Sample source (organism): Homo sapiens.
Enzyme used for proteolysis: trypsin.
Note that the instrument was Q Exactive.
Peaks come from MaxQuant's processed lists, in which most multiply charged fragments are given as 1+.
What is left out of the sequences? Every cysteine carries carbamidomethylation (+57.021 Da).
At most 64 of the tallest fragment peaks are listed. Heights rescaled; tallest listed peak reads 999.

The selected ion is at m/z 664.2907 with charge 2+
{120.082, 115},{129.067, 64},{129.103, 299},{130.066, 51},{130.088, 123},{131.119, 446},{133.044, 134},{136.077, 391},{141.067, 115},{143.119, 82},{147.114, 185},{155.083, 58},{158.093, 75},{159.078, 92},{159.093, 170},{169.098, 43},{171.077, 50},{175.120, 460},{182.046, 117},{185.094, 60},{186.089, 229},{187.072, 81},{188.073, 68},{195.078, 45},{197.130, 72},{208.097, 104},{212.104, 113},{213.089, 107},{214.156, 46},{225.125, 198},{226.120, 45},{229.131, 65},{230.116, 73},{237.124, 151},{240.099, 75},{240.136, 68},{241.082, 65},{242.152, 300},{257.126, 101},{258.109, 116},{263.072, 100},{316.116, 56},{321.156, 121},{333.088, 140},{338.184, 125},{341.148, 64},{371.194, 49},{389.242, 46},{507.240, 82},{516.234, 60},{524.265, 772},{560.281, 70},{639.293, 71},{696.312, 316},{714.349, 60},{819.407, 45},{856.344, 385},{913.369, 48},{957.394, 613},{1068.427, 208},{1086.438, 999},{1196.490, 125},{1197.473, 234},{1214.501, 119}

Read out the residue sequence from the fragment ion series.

For the precursor at m/z 664.2907 in charge state 2+, the neutral mass is 1326.567 Da.

y ladder from the C-terminus, baseline water + proton = 19.018:
y1 175.120: +156.102 = R
y2 338.184: +163.064 = Y
y3 524.265: +186.081 = W
y4 639.293: +115.028 = D
y5 696.312: +57.019 = G
y6 856.344: +160.032 = C(+57.02)
y7 957.394: +101.050 = T
y8 1086.438: +129.044 = E
y9 1214.501: +128.063 = Q
Taking the last y ion from MH+ leaves 113.07 = L/I

b ladder from the N-terminus, baseline proton = 1.007:
b2 242.152: +241.145 = a gap, perhaps L/I + Q
b3 371.194: +129.042 = E

The matching peptide is IQETCGDWYR; 1326.566 Da is its calculated mass. Note that the steps do not separate L from I.

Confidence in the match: confident, 99%
Fragment annotation: [(1086.438, "y8"), (524.265, "y3"), (957.394, "y7"), (175.120, "y1"), (136.077, "imm. Y"), (856.344, "y6"), (696.312, "y5"), (242.152, "b2"), (1197.473, "y9-NH3"), (1068.427, "y8-H2O"), (225.125, "b2-NH3"), (159.093, "imm. W"), (333.088, "internal-CGD"), (133.044, "imm. C(cam)"), (338.184, "y2"), (1196.490, "y9-H2O"), (321.156, "y2-NH3"), (1214.501, "y9"), (258.109, "internal-QE"), (507.240, "y3-NH3"), (158.093, "y1-NH3"), (240.099, "internal-QE-H2O"), (230.116, "internal-QE-CO"), (639.293, "y4"), (371.194, "b3"), (214.156, "a2")]